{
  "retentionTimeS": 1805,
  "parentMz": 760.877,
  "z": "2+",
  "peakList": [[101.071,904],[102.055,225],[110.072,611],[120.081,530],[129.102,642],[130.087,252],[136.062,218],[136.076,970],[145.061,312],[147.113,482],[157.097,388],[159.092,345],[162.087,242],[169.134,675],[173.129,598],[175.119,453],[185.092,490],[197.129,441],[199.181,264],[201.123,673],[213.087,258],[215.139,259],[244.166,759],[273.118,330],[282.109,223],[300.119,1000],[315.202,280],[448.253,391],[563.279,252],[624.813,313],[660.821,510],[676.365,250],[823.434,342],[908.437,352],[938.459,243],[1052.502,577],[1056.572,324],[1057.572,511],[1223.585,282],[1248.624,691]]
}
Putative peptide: VTPSDIDYDSIAPK (prob. 90%)
Chemical formula: C67H105N15O25
Theoretical neutral mass: 1519.7406 Da
Bond coverage: 6 of 13
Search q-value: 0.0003
Protein's organism: Saccharomyces cerevisiae
Neutral mass: 1519.739 Da
Annotation:
129.102	y1-H2O
130.087	y1-NH3
136.076	imm(Y)
147.113	y1
173.129	a2
201.123	b2
244.166	y2
282.109	PSD-H2O internal
300.119	PSD internal
315.202	y3
660.821	y12(2+)
908.437	y8
1223.585	y11

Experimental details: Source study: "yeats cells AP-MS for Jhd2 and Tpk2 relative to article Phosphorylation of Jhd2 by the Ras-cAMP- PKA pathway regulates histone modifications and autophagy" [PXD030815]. The sample material stems from Saccharomyces cerevisiae. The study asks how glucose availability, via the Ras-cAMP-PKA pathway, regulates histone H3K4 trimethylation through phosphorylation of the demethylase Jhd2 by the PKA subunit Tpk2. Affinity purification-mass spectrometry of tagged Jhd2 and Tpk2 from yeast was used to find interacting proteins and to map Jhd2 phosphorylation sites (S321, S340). Recorded for this sample: material: affinity-purified protein complexes from cell lysate; medium: YPD rich medium; time: grown to OD600 1.0; extract: anti-FLAG or IgG bead affinity purification, on-bead trypsin digest. Proteolytic enzyme: trypsin. Measured on Q Exactive HF (HCD).